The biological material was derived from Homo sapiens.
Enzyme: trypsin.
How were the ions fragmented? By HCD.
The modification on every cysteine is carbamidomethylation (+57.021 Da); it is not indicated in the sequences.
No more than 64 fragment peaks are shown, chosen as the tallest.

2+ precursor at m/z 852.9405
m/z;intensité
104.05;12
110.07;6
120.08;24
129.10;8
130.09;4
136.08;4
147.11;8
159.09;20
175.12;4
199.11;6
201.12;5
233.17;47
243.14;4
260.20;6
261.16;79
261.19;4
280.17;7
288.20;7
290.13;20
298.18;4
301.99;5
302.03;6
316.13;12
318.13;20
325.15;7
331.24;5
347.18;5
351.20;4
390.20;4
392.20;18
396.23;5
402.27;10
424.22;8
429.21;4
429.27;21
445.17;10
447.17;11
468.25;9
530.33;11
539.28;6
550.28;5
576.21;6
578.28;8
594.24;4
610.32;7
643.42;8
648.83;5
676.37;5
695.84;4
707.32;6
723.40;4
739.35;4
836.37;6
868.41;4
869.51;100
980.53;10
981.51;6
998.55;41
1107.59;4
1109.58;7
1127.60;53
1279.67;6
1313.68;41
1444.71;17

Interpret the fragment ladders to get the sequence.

For precursor m/z 852.9405 and charge 2+: neutral mass 1703.866 Da.

The y ions, taken from the C-terminus, build up from water plus a proton (19.018):
y1 147.11: +128.09 = K
y2 260.20: +113.09 = L/I
y3 331.24: +71.04 = A
y4 402.27: +71.03 = A
y5 530.33: +128.06 = Q
y6 643.42: +113.09 = L/I
y8 869.51: +226.09 = a mass that would fit E + P
y9 998.55: +129.04 = E
y10 1127.60: +129.05 = E
y11 1313.68: +186.08 = W
y12 1444.71: +131.03 = M
Mass difference, last y ion to MH+: 260.16 = a mass that would fit F + L/I

b series | from N-terminus | start H+ (1.007):
b2 261.16: +260.15 = a mass that would fit F + L/I
b3 392.20: +131.04 = M
b4 578.28: +186.08 = W
b5 707.32: +129.04 = E
b6 836.37: +129.05 = E

Putting the steps together: <260.15>MWEE<226.09>LQAALK. This is not a full sequence. Any L could be I.

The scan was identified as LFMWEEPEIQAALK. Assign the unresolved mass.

260.15: LF, 260.152 by calculation
226.09: PE, 226.095 by calculation
Whole peptide: calculated 1703.859 Da, measured 1703.866.

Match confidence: near certain
Peak annotations: 147.11 -> y1, 260.20 -> y2, 331.24 -> y3, 402.27 -> y4, 530.33 -> y5, 643.42 -> y6, 869.51 -> y8, 998.55 -> y9, 1127.60 -> y10, 1313.68 -> y11, 1444.71 -> y12, 261.16 -> b2, 392.20 -> b3, 578.28 -> b4, 707.32 -> b5, 836.37 -> b6, 129.10 -> y1-H2O, 130.09 -> y1-NH3, 1109.58 -> y10-H2O, 648.83 -> y11-NH3²⁺, 233.17 -> a2, 550.28 -> a4, 243.14 -> EI internal, 290.13 -> MW-CO internal, 316.13 -> WE internal, 318.13 -> MW internal, 445.17 -> WEE internal, 447.17 -> MWE internal, 468.25 -> PEIQ internal, 539.28 -> PEIQA internal, 576.21 -> MWEE internal, 594.24 -> FMWE internal, 610.32 -> PEIQAA internal, 104.05 -> immonium M, 120.08 -> immonium F, 159.09 -> immonium W